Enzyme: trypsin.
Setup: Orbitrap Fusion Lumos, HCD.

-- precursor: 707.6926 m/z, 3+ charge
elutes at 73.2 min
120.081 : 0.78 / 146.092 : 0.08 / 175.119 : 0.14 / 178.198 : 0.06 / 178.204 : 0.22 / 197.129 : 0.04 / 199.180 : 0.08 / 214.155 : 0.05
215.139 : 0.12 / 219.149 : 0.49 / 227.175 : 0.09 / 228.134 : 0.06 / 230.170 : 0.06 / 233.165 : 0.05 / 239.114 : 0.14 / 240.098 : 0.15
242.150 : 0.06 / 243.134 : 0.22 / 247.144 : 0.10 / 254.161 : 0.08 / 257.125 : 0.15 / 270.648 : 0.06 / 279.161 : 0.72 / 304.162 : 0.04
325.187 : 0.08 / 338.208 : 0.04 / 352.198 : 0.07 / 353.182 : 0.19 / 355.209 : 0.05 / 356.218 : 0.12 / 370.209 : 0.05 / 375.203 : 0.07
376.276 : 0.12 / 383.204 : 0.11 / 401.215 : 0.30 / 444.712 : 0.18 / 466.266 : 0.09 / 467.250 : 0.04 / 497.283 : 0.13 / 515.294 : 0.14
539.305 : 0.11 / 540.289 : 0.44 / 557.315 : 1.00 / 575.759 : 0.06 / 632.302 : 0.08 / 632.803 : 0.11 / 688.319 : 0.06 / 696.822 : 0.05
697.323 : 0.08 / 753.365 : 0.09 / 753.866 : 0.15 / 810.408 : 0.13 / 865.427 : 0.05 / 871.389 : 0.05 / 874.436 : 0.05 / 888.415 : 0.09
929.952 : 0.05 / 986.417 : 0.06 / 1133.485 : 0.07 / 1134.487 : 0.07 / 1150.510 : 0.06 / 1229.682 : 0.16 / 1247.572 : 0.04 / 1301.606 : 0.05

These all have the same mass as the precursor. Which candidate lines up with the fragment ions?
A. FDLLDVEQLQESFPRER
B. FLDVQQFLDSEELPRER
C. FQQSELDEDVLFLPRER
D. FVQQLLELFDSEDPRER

D fits best. The counts of b and y ions that match are 4 for A, 4 for B, 4 for C and 13 for D.

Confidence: 0.99
Assigned peaks:
120.081: imm. F
175.119: y1
199.180: internal LL-28
214.155: internal QL-28
215.139: internal LE-28
219.149: a2
227.175: internal LL
228.134: internal VQ
242.150: internal QL
243.134: internal LE
247.144: b2
254.161: internal PR
257.125: internal QQ
270.648: y4-17^2
279.161: y4^2
304.162: y2
338.208: internal LLE-18
356.218: internal LLE
370.209: internal QQL
375.203: b3
383.204: internal PRE
444.712: y7^2
539.305: y4-18
540.289: y4-17
557.315: y4
575.759: y9^2
632.302: y10^2
632.803: y10^2+i
696.822: y11^2
697.323: y11^2+i
753.365: y12^2
753.866: y12^2+i
865.427: y14-17^2
871.389: y7-17
888.415: y7
986.417: y8-17
1133.485: y9-17
1134.487: y9-17+i
1150.510: y9